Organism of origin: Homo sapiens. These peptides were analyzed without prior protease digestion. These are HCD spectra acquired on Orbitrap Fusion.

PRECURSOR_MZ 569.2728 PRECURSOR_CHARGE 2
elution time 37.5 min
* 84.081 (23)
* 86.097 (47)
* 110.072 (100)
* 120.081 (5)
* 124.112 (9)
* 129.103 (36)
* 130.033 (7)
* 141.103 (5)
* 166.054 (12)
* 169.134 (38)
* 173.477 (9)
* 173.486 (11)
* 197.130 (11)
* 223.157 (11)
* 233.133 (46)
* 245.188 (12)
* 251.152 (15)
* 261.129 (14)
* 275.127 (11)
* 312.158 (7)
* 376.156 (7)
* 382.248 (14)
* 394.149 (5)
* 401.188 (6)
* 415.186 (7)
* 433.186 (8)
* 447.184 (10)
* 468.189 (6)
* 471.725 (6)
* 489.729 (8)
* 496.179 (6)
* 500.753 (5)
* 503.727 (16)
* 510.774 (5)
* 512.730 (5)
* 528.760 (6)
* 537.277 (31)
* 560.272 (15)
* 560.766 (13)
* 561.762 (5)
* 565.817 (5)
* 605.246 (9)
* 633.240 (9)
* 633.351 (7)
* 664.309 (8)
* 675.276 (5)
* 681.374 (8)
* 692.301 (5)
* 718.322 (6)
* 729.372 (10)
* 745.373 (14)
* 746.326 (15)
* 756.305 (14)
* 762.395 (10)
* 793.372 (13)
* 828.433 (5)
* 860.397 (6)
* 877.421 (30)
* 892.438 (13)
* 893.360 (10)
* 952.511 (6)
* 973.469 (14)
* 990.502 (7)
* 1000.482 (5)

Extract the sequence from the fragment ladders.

Converting the precursor at m/z 569.2728 (2+) to neutral mass gives 1136.531 Da.

y series, C-terminal end first, starting from the mass of water plus a proton (19.018):
y2 245.188: +226.170 = a gap consistent with L/I + L/I
y3 382.248: +137.060 = H
y5 633.351: +251.103 = possibly H + N
y6 762.395: +129.044 = E
y7 877.421: +115.026 = D
y8 990.502: +113.081 = L/I
Subtracting the last y ion from MH+: 147.04 = M(+15.99)

Starting from a proton (1.007), the b series reads from the N-terminus:
b2 261.129: +260.122 = possibly L/I + M(+15.99), or P + Y
b3 376.156: +115.027 = D
b? 756.305: +380.149 = a gap, left open
b? 893.360: +137.055 = H
Beyond the last b ion, up to the whole peptide (MH+, less water): 226.17 = a gap consistent with L/I + L/I

So far the sequence reads M[Oxidation]LDE[251.103]H[226.170], with masses in place of the unread parts. L stands for leucine or isoleucine, which have the same mass.

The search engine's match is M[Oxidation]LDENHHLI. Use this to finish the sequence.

- NH: calculated 251.102, observed 251.103
- LI: calculated 226.168, observed 226.170
Whole peptide: calculated 1136.528 Da, measured 1136.531.

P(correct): 99%
Matched peaks: L/I immonium (86.10), H immonium (110.07), b2-64 (197.13), int HL-28 (223.16), a2 (233.13), y2 (245.19), int HL (251.15), b2 (261.13), int HH (275.13), b3-64 (312.16), b3 (376.16), y3 (382.25), b7^2+ (447.18), int DENH (496.18), b8^2+ (503.73), prec-64^2+ (537.28), prec-18^2+ (560.27), prec-17^2+ (560.77), y5 (633.35), b6-64 (692.30), y6-17 (745.37), b6 (756.31), y6 (762.40), y7-17 (860.40), y7 (877.42), b7 (893.36), y8 (990.50)